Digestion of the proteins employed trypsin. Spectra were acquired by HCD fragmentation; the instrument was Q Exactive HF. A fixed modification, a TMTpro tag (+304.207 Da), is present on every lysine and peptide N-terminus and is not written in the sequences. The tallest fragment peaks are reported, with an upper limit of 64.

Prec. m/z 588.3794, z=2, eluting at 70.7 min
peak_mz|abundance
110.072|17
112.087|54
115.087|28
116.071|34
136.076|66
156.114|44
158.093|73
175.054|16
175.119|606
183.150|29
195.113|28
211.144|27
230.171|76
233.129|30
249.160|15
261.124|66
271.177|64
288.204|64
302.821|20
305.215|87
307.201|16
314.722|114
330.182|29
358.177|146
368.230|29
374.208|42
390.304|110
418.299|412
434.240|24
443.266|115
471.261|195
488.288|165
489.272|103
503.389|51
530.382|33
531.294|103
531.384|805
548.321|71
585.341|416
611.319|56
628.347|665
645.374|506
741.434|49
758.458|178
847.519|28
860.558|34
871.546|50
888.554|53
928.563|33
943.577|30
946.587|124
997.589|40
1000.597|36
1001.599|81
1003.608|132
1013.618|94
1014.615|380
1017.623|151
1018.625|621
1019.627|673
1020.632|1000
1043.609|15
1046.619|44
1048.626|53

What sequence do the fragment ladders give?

The precursor ion at m/z 588.3794 carries charge 2+, so its neutral mass is 1174.744 Da.

y ladder, read from the C-terminal end, beginning with water plus a proton (19.018):
y1 175.119: +156.101 = R
y2 288.204: +113.085 = L/I
y4 548.321: +260.117 = maybe L/I + M(+15.99), or P + Y; order not shown
y5 645.374: +97.053 = P
y6 758.458: +113.084 = L/I
MH+ minus the last y ion: 417.29 = L/I with the terminal +304.21

b ladder, starting at 1.007 for a proton, read from the N-terminus:
b1 418.299: +417.292 = L/I with the terminal +304.21
b2 531.384: +113.085 = L/I
b ion 888.554: +357.170 = a gap, not read here
What remains between the final b ion and the whole peptide (MH+, less water)? 269.19 = maybe L/I + R; order not shown

What the steps support is LLP<gap 260.117>LR; they leave the rest open. L is written for L/I.

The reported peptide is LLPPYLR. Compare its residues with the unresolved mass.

- PY: calculated 260.116, observed 260.117
Whole peptide: calculated 1174.740 Da, measured 1174.744.

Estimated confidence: high, 98%
Explained peaks: 175.12 -> y(1), 288.20 -> y(2), 548.32 -> y(4), 645.37 -> y(5), 758.46 -> y(6), 418.30 -> b(1), 531.38 -> b(2), 888.55 -> b(5), 158.09 -> y(1)-NH3, 271.18 -> y(2)-NH3, 434.24 -> y(3)-NH3, 531.29 -> y(4)-NH3, 628.35 -> y(5)-NH3, 741.43 -> y(6)-NH3, 390.30 -> a(1), 503.39 -> a(2), 860.56 -> a(5), 183.15 -> int LP-CO, 195.11 -> int PP, 211.14 -> int LP, 233.13 -> int PY-CO, 261.12 -> int PY, 358.18 -> int PPY, 374.21 -> int PYL, 471.26 -> int LPPY, 112.09 -> Imm-R-NH3, 136.08 -> Imm-Y, 305.22 -> cleaved tag